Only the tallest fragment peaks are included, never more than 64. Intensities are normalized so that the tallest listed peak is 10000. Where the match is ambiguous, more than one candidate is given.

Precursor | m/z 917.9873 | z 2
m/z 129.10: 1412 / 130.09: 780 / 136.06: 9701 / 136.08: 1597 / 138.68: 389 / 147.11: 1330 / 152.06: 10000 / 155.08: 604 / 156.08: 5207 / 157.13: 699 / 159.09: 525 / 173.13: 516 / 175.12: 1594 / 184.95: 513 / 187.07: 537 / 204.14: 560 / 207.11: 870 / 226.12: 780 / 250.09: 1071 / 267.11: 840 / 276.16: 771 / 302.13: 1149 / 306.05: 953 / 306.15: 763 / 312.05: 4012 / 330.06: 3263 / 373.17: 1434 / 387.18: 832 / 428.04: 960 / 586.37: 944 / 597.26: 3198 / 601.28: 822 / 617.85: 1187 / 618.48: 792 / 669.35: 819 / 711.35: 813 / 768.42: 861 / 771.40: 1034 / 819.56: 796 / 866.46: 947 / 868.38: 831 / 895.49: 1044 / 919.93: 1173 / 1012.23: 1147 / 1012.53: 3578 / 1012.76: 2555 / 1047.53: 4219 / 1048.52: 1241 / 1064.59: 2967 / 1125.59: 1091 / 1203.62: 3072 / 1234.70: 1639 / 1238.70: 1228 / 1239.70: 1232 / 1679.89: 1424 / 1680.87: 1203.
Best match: VSDALDGLVVRLPESQH, 90%
Explained intensity: 25% | Bonds covered: 7 of 16 | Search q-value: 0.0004 | Source protein: 2Fe-2S ferredoxin (fdxB, P37098) | Protein's organism: Caulobacter vibrioides | Observed mass: 1833.960 Da
Ion assignments: y1 = 156.08, y2-17 = 267.11, b3 = 302.13, b4 = 373.17, y5 = 597.26, b6 = 601.28, y11^2+ = 617.85, b8 = 771.40, y7 = 866.46, y9 = 1064.59, y11 = 1234.70, b12 = 1238.70, b12 isotope = 1239.70, b16 = 1679.89

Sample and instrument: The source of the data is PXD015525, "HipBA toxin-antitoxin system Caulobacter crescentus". Species: Caulobacter vibrioides NA1000. Experimental condition: strain: NA1000; material: cells; genotype: wild type; time: exponential phase; medium: PYE; extract: SCX fraction, IMAC phosphopeptide enrichment. Digestion of the proteins employed trypsin. Instrument used: Q Exactive. Fragmentation used: HCD.